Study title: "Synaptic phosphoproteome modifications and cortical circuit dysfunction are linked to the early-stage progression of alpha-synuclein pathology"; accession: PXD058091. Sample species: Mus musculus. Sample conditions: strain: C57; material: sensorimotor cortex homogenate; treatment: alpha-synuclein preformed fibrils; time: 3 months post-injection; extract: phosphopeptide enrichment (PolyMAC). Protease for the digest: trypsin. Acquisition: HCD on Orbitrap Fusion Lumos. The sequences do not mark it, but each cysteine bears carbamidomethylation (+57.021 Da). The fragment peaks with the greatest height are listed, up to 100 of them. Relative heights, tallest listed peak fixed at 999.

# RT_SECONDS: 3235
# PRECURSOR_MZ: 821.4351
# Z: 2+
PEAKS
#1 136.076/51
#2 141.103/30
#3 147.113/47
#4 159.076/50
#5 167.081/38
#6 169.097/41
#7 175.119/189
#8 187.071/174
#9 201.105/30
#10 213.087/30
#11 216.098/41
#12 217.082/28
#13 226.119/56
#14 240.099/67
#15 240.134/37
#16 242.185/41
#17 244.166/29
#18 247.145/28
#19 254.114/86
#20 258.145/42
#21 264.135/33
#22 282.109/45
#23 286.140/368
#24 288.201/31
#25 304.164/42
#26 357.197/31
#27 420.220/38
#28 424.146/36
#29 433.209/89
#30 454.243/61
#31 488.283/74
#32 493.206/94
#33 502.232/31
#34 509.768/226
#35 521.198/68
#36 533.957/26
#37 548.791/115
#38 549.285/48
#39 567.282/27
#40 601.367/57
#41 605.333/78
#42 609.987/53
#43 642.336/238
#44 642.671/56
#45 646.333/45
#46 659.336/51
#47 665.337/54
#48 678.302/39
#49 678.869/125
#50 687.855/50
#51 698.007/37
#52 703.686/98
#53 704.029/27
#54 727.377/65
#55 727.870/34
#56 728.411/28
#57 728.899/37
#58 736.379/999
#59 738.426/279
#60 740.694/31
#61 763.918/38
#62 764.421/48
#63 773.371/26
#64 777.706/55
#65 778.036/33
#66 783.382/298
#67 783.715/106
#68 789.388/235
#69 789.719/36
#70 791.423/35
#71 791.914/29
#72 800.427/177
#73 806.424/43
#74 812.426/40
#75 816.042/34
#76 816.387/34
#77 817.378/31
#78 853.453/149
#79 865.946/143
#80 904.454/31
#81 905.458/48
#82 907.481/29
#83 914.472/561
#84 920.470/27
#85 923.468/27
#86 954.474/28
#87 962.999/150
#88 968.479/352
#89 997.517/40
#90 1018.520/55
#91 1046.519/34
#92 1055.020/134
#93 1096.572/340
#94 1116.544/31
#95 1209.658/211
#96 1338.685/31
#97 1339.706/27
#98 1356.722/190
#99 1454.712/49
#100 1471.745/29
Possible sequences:
1. DAVFLKDN[Deamidated]HLAIER	firm
PTMs: deamidation on N8
Elemental formula: C73H116N20O23
Calculated monoisotopic mass: 1640.8522 Da
Precursor error: +2.1 ppm
Share of listed intensity explained: 34%
Bond coverage: 12 of 13
From protein: Band 4.1-like protein 1 (Epb41l1, Q9Z2H5)
Location: 590-603
Stretches of unproven order: A11-I12
Marked peaks: 159.076: a2; 175.119: y1; 187.071: b2; 258.145: a3; 286.140: b3; 304.164: y2; 433.209: b4; 488.283: y4; 548.791: y9 2+; 601.367: y5; 605.333: y10 2+; 678.869: y11 2+; 738.426: y6; 763.918: y13 2+; 764.421: y13 2+ iso1; 812.426: precursor-H2O 2+; 853.453: y7; 968.479: y8; 1096.572: y9; 1209.658: y10; 1339.706: y11-NH3; 1356.722: y11